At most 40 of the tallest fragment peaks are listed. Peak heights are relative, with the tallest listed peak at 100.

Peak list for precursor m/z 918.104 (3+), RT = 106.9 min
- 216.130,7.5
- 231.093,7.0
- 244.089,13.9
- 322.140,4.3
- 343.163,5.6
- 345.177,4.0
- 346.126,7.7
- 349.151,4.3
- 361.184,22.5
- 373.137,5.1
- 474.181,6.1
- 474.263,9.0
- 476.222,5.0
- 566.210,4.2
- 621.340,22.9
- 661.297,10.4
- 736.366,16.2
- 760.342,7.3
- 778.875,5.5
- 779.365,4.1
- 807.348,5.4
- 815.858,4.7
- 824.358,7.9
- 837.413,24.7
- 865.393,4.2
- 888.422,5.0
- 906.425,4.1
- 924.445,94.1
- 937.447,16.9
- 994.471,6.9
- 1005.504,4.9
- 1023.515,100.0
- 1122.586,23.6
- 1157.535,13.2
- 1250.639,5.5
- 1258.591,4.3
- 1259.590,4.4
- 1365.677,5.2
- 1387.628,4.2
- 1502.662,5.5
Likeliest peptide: SKEMGQYLGYTEDQVVSTDFIGER, probability 99%
Elemental formula: C119H182N30O43S
Monoisotopic mass: 2751.2698 Da
Source protein: Glyceraldehyde-3-phosphate dehydrogenase (NEMVEDRAFT_v1g243086, A7S5Y2)
Taxon: Nematostella vectensis
Termini: one end was not made by the enzyme
Order not shown by the fragments: S1-E3, G5-Q6, G22-R24
Ions assigned:
322.140 → int. GYT
343.163 → int. DQV
345.177 → b3
346.126 → int. TED
349.151 → int. GQY
361.184 → y3
373.137 → int. EDQ
474.263 → y4
476.222 → b4
621.340 → y5
661.297 → b6
736.366 → y6
807.348 → b7-17
815.858 → b14^2+
824.358 → b7
837.413 → y7
865.393 → b15^2+
906.425 → y8-18
924.445 → y8
937.447 → b8
994.471 → b9
1005.504 → y9-18
1023.515 → y9
1122.586 → y10
1157.535 → b10
1250.639 → y11
1258.591 → b11
1259.590 → b11 isotope
1365.677 → y12
1387.628 → b12
1502.662 → b13

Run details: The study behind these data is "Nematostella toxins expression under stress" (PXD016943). Sampled organism(s): Nematostella vectensis. Digestion of the proteins employed trypsin. Instrument: Q Exactive (fragmentation by HCD).